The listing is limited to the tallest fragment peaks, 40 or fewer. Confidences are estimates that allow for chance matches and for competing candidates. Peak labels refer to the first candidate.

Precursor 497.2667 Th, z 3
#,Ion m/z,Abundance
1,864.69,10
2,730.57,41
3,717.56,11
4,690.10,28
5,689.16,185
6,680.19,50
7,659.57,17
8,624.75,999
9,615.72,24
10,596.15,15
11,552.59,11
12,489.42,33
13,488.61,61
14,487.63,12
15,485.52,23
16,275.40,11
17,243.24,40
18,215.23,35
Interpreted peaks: 275.40 -> y(2) +KK, 624.75 -> y(12)(2+), 689.16 -> y(13)(2+) +E, 243.24 -> b(2) +LE, 488.61 -> b(5) +GST, 615.72 -> y(12)-H2O(2+), 680.19 -> y(13)-H2O(2+), 215.23 -> a(2)
Proposed sequence: LEGSTVQQAVSDKK
Certainty: high, 90%
Mods: none
Elemental formula: C62H108N18O24
Calculated mass: 1488.7784 Da
Bonds covered: 4 of 13
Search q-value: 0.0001
Precursor neutral mass: 1488.778 Da
Order not shown by the fragments: G3-T5, V6-D12

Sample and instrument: Species of origin: Selaginella moellendorffii. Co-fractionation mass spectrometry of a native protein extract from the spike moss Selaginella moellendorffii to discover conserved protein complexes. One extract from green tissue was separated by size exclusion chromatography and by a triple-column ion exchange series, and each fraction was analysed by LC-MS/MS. Sample details: run type: fraction series; material: green tissue; extract: native protein extract, size exclusion chromatography; fraction: SEC fraction 26. enzyme=trypsin. MS instrument: Orbitrap Fusion Lumos. The fragment scans are low resolution (about ±0.5 m/z).